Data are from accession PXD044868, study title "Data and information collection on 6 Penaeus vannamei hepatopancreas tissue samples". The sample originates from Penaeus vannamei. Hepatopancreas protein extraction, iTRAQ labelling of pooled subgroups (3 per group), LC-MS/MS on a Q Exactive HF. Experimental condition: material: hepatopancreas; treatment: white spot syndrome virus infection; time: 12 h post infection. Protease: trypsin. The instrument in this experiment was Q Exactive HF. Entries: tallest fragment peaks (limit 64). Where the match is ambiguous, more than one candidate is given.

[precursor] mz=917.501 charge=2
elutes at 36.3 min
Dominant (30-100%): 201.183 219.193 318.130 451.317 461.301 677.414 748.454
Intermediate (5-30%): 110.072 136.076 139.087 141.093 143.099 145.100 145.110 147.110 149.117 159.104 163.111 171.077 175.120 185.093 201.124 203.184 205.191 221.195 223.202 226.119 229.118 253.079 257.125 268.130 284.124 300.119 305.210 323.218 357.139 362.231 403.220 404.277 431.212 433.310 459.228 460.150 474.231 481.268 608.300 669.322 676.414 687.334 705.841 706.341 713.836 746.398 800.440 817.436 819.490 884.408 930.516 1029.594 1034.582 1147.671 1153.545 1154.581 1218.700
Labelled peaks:
185.093: b2-H2O
257.125: internal GQA
300.119: b3-H2O
318.130: b3
403.220: a4
431.212: b4
433.310: y1-H2O
451.317: y1
669.322: b7-H2O
677.414: y3
687.334: b7
748.454: y4
819.490: y5
930.516: y6-NH3
1034.582: y7
1147.671: y8
1218.700: y9
Best hit: TTDIGQALSQAAPEK[iTRAQ8plex] (confidence 99%)
Mods: an iTRAQ 8-plex tag on K15 | Chemical formula: C71[13C]7H132N21[15N]O28 | Calculated mass: 1832.9787 Da | Backbone bonds with an ion: 9 of 14 | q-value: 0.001 | From protein: Prostaglandin reductase 1 (C7M84_006549, A0A423TER0) | Location: 201-215 | Residues the ladder does not order: T1-D3, G5-Q6, S9-Q10, P13-E14